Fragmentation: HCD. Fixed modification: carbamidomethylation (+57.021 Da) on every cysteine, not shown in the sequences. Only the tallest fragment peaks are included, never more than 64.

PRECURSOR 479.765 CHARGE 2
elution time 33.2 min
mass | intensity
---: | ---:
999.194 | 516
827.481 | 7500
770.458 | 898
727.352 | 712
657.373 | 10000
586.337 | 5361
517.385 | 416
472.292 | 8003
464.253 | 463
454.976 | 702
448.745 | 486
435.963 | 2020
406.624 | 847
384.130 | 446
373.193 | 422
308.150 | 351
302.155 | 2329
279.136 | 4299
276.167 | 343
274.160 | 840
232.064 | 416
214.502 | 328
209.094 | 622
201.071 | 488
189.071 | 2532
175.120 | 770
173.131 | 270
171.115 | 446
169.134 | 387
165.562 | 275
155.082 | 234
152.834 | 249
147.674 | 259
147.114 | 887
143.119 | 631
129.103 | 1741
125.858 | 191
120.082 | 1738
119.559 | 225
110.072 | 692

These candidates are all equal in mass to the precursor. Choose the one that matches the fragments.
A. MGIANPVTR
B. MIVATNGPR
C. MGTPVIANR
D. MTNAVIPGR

(A)
How many b and y ions does each candidate match? 10 for A, 2 for B, 4 for C and 2 for D.

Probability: 0.99
Assigned peaks:
| m/z | ion |
|---|---|
| 175.120 | y1 |
| 276.167 | y2 |
| 472.292 | y4 |
| 586.337 | y5 |
| 657.373 | y6 |
| 770.458 | y7 |
| 827.481 | y8 |
| 189.071 | b2 |
| 302.155 | b3 |
| 373.193 | b4 |
| 274.160 | a3 |
| 143.119 | GI-CO internal |
| 171.115 | GI internal |